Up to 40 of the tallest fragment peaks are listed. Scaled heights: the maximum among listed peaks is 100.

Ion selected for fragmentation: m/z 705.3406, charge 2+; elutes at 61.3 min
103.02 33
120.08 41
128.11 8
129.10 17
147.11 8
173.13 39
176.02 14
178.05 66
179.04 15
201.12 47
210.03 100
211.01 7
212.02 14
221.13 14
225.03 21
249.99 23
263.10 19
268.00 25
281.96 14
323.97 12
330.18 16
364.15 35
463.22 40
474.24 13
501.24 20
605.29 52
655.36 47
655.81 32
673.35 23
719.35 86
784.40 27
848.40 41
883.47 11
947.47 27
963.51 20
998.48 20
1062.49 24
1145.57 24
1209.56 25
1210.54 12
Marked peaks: y1 147.11, y6 719.35, y7 848.40, y8 947.47, y8++ 474.24, y9 1062.49, y10 1209.56, y10++ 605.29, y11++ 655.81, b2 201.12, b4 463.22, y1-H2O 129.10, y6-CH4SO 655.36, y7-CH4SO 784.40, y8-CH4SO 883.47, y10-CH4SO 1145.57, b3-H2O 330.18, a2 173.13, precursor-CH4SO++ 673.35, int FD 263.10, int TFD 364.15, Imm-F 120.08
Best candidate: VTFDVEPDRM[Oxidation]GK
Assignment confidence: very high, 99%
Other candidates: nothing close
Formula: C60H96N16O21S
Theoretical neutral mass: 1408.6657 Da
Share of listed intensity explained: 61%
Cleavages seen: 7 of 11
Order not fixed by the main ion series: P7-G11

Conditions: The sample was digested using trypsin. The data come from Q Exactive.